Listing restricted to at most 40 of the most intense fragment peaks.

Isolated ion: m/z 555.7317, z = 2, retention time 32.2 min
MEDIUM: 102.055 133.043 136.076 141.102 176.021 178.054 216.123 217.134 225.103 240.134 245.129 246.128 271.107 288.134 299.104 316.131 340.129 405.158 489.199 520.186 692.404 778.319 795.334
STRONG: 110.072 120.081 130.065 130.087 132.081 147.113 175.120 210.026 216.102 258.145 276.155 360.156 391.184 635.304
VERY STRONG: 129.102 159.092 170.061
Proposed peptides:
1. WEC(+57.02)PFDEK | very high, 99%
Mods: carbamidomethylation on C3; Chemical formula: C50H67N11O16S; Monoisotopic mass: 1109.4488 Da; Mass error: +0.0 ppm; Share of listed intensity explained: 54%; Source protein: Dynein axonemal heavy chain 12 (DNAH12, Q6ZR08); Location: 1819-1826; Species: Homo sapiens; Observed mass: 1109.449 Da
Matched peaks: 102.055 E immonium; 120.081 F immonium; 129.102 y1-H2O; 130.087 y1-NH3; 133.043 C(cam) immonium; 147.113 y1; 159.092 W immonium; 258.145 y2-H2O; 276.155 y2; 288.134 a2; 316.131 b2; 360.156 int(PFD); 391.184 y3; 405.158 int(C(+57.02)PF); 489.199 int(PFDE); 520.186 int(C(+57.02)PFD); 635.304 y5; 778.319 y6-NH3; 795.334 y6

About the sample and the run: The sample was sourced from Homo sapiens. The sample: material: ejaculated spermatozoa. The sample was digested using trypsin. Fragmentation = HCD.